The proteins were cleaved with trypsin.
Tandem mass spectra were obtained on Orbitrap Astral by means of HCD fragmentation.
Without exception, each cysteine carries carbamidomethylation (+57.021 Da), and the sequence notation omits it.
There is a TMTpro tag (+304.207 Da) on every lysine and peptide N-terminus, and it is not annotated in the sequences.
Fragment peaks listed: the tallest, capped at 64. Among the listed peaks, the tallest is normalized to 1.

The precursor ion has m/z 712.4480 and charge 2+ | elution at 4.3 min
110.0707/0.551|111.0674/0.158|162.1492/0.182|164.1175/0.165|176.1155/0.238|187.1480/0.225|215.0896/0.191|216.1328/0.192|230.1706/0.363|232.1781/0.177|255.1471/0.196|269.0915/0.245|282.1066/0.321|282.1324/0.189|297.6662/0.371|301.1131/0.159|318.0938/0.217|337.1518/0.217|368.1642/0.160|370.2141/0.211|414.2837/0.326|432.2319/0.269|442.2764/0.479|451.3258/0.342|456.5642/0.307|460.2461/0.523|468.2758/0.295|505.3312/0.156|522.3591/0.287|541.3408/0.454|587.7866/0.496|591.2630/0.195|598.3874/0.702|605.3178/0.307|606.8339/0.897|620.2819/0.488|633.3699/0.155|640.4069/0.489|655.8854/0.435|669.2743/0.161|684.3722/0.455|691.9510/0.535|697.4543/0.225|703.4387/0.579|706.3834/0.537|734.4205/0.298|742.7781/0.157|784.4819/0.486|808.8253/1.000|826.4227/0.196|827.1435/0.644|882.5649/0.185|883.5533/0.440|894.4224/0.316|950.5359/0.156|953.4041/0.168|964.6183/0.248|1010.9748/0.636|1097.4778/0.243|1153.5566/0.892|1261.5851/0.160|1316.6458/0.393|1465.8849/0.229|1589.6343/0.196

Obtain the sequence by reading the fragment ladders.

A neutral mass of 1422.881 Da follows from the precursor at m/z 712.4480 with charge 2+.

y ladder as read from the C-terminus, with water plus a proton (19.018) as the base:
y1 451.3258: +432.3080 = K(+304.21)
y2 598.3874: +147.0616 = F
y3 697.4543: +99.0669 = V
y4 784.4819: +87.0276 = S
y5 883.5533: +99.0714 = V
Subtract the last y ion from the whole peptide (MH+): 540.34 = tentatively H + V, after taking off the terminal +304.21, order unknown

Reading from the N-terminal end, the b series starts at a proton (1.007):
b1 442.2764: +441.2691 = H with the terminal +304.21
b2 541.3408: +99.0644 = V
b3 640.4069: +99.0661 = V

HVVSVFK, calculated mass 1422.884 Da, is the peptide that was matched.

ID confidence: 99%
Fragment annotation: 110.0707 is imm H, 414.2837 is a1, 442.2764 is b1, 451.3258 is y1, 541.3408 is b2, 598.3874 is y2, 640.4069 is b3, 697.4543 is y3, 703.4387 is p-H2O++, 784.4819 is y4, 883.5533 is y5, 964.6183 is y6-H2O